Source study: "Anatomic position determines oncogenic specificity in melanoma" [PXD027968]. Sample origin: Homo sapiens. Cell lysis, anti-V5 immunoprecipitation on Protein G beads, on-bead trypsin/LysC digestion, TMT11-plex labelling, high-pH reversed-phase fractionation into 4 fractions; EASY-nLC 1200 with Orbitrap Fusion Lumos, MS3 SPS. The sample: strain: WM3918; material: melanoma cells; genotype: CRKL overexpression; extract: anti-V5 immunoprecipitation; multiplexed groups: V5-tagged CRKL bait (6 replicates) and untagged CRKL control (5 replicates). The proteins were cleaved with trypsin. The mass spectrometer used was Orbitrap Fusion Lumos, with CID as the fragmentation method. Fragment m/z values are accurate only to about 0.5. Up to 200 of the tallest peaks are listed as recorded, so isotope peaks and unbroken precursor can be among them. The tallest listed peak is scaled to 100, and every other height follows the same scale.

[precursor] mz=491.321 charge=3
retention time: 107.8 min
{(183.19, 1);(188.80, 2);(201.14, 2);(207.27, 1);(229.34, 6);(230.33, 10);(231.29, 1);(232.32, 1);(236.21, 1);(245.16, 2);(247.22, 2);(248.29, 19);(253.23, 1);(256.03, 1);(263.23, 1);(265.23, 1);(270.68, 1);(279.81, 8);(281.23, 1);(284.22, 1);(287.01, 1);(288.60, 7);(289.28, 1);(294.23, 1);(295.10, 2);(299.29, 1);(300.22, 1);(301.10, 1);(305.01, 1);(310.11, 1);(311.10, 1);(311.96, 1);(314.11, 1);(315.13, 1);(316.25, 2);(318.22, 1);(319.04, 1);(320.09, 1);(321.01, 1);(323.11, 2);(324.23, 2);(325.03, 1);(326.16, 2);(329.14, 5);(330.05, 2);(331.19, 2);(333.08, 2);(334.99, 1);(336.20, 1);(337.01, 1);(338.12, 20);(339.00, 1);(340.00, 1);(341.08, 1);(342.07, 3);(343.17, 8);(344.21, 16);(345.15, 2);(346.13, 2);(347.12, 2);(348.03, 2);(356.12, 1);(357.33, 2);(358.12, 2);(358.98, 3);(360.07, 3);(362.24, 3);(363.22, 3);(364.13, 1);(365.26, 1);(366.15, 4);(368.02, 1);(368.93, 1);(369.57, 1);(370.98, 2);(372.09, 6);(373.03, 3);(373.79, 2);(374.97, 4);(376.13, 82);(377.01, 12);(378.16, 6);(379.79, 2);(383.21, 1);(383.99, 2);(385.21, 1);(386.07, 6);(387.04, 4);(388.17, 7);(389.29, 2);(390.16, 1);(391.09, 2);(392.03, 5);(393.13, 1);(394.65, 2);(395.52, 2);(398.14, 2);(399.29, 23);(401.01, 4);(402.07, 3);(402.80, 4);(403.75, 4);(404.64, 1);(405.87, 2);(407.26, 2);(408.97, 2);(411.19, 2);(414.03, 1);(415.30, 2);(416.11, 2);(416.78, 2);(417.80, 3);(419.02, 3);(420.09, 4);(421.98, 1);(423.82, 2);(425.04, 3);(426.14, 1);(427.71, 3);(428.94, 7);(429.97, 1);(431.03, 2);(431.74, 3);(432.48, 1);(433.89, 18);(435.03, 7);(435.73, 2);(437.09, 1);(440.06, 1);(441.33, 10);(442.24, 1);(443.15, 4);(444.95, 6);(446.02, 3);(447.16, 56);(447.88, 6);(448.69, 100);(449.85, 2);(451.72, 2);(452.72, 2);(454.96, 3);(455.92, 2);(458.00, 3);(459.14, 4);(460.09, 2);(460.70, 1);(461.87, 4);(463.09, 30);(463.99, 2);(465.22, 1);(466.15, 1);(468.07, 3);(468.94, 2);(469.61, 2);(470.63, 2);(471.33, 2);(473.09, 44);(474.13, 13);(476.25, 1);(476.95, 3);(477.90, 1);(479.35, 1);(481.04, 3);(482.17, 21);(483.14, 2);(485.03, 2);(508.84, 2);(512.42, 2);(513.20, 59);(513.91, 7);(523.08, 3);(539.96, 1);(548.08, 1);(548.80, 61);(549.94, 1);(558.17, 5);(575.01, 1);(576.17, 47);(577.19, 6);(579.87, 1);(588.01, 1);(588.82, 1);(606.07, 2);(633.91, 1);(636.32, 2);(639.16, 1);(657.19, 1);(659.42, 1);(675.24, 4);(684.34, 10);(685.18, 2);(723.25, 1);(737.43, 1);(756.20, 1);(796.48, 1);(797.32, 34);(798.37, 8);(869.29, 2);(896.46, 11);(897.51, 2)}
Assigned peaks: y4 2+ = 338.12 | b1 = 343.17 | y1 = 376.13 | y1 iso1 = 377.01 | b5 2+ = 399.29 | y2 = 447.16 | b6 2+ = 448.69 | b7 2+ = 513.20 | b8 2+ = 548.80 | y3-H2O = 558.17 | y3 = 576.17 | y3 iso1 = 577.19 | y4 = 675.24 | b4 = 684.34 | b4 iso1 = 685.18 | b5 = 797.32 | b5 iso1 = 798.37 | b6 = 896.46 | b6 iso1 = 897.51
Ranking: {"[TMT6plex]-LLDLLVEAK[TMT6plex]": "very high"}
Molecular formula: C63[13C]8H124N12[15N]2O18 | Share of listed intensity explained: 50% | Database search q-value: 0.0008 | Termini: one end was not made by the enzyme